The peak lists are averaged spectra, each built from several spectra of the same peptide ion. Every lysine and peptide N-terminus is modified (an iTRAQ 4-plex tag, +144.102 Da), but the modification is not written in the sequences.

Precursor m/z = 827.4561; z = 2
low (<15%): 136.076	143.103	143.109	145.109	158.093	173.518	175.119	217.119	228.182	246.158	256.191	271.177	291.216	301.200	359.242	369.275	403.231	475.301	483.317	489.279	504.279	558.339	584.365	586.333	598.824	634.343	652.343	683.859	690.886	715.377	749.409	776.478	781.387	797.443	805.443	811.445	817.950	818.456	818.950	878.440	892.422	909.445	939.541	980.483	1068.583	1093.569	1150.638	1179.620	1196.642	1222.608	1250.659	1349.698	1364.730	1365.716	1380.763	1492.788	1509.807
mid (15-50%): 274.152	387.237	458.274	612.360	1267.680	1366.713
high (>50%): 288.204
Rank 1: EIAQEYKTDLR
How sure: 0.99
Theoretical neutral mass: 1652.8977 Da
Order not fixed by the main ion series: none
Fragment matches: 175.12 y1; 288.20 y2; 403.23 y3; 504.28 y4; 776.48 y5; 939.54 y6; 1068.58 y7; 1196.64 y8; 598.82 y8^2; 1267.68 y9; 634.34 y9^2; 1380.76 y10; 690.89 y10^2; 274.15 b1; 387.24 b2; 458.27 b3; 586.33 b4; 715.38 b5; 878.44 b6; 1150.64 b7; 1366.71 b9; 683.86 b9^2; 158.09 y1-17; 271.18 y2-17; 1179.62 y8-17; 1250.66 y9-17; 1349.70 b9-17; 246.16 a1; 359.24 a2; 558.34 a4; 818.46 precursor-18^2; 818.95 precursor-17^2; 489.28 internal KTD; 652.34 internal YKTD; 136.08 imm Y; 145.11 tag ion

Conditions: The biological source of the sample is Plasmodium falciparum. Tandem mass spectra were obtained by HCD.